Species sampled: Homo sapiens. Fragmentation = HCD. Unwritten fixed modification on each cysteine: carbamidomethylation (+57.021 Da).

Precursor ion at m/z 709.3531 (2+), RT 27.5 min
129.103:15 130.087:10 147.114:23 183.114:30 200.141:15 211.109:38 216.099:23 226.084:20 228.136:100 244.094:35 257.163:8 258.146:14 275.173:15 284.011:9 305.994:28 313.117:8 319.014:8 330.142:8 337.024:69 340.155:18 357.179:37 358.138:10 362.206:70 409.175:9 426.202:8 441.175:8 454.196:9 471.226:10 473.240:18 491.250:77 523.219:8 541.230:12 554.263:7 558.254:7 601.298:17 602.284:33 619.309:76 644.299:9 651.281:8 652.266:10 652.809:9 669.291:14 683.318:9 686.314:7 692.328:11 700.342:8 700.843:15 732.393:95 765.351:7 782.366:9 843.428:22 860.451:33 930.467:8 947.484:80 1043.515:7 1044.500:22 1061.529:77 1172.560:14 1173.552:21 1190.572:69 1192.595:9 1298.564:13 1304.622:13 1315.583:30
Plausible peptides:
  LNENSQLQESQK	0.99
PTMs: none | Chemical formula: C57H96N18O24 | Calculated monoisotopic mass: 1416.6845 Da | Error: +5.0 ppm | Matched intensity: 81% | Bond coverage: 11 of 11 | Protein match: Melanoma inhibitory activity protein 2 (MIA2, Q96PC5) | Observed mass: 1416.692 Da
Explained peaks:
mz,ion
147.114,y1
275.173,y2
362.206,y3
491.250,y4
619.309,y5
732.393,y6
860.451,y7
947.484,y8
1061.529,y9
1190.572,y10
1304.622,y11
652.809,y11^2+
228.136,b2
357.179,b3
471.226,b4
558.254,b5
686.314,b6
129.103,y1-H2O
130.087,y1-NH3
257.163,y2-H2O
258.146,y2-NH3
473.240,y4-H2O
601.298,y5-H2O
602.284,y5-NH3
843.428,y7-NH3
930.467,y8-NH3
1043.515,y9-H2O
1044.500,y9-NH3
1172.560,y10-H2O
1173.552,y10-NH3
644.299,y11-NH3^2+
211.109,b2-NH3
340.155,b3-NH3
454.196,b4-NH3
541.230,b5-NH3
669.291,b6-NH3
782.366,b7-NH3
200.141,a2
700.342,p-H2O^2+
700.843,p-NH3^2+
216.099,int(SQ)
226.084,int(NE-H2O)
244.094,int(NE)
330.142,int(NSQ)
358.138,int(NEN)